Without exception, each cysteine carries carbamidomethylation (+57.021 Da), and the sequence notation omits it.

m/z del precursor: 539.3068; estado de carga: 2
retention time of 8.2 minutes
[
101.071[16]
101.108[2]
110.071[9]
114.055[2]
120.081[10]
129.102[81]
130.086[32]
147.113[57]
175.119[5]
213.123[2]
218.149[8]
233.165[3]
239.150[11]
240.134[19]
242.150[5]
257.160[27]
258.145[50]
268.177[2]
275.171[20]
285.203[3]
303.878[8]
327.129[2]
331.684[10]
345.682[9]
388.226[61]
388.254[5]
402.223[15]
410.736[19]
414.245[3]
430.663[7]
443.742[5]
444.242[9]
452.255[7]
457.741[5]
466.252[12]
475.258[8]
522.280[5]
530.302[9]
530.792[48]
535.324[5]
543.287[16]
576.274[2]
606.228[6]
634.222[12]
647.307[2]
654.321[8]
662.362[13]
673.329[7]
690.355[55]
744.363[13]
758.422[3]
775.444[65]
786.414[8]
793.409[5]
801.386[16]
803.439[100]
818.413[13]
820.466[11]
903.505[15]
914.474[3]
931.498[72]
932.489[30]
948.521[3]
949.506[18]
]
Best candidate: KREEFIQK (prob. 99%)
PTMs: none
Molecular formula: C48H80N14O14
Calculated monoisotopic mass: 1076.5978 Da
Precursor mass error: +1.1 ppm
Share of listed intensity explained: 75%
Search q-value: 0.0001
Source protein: Signal recognition particle receptor subunit alpha (SRPRA, P08240)
Location: 213-220
Species: Homo sapiens
Stretches of unproven order: none
Marked peaks:
* 101.071 = Imm-Q
* 101.108 = a1
* 120.081 = Imm-F
* 129.102 = y1-H2O
* 130.086 = y1-NH3
* 147.113 = y1
* 242.150 = int IQ
* 257.160 = y2-H2O
* 258.145 = y2-NH3
* 268.177 = b2-NH3
* 275.171 = y2
* 285.203 = b2
* 345.682 = b5^2+
* 388.254 = y3
* 402.223 = b6^2+
* 414.245 = b3
* 457.741 = b7-NH3^2+
* 466.252 = b7^2+
* 475.258 = y7^2+
* 530.302 = parent-H2O^2+
* 530.792 = parent-NH3^2+
* 535.324 = y4
* 543.287 = b4
* 662.362 = a5
* 673.329 = b5-NH3
* 690.355 = b5
* 775.444 = a6
* 786.414 = b6-NH3
* 793.409 = y6
* 803.439 = b6
* 903.505 = a7
* 914.474 = b7-NH3
* 931.498 = b7
* 932.489 = y7-NH3
* 949.506 = y7

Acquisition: Sample source (organism): Homo sapiens. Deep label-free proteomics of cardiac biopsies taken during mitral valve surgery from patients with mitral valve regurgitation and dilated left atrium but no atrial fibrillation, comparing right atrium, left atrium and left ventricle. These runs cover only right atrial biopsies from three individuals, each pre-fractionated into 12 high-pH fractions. Sample conditions: material: right atrium biopsy; clinical group: mitral valve regurgitation; fraction: 2. The enzyme used for digestion was trypsin. Note that the data were acquired on Q Exactive with HCD fragmentation.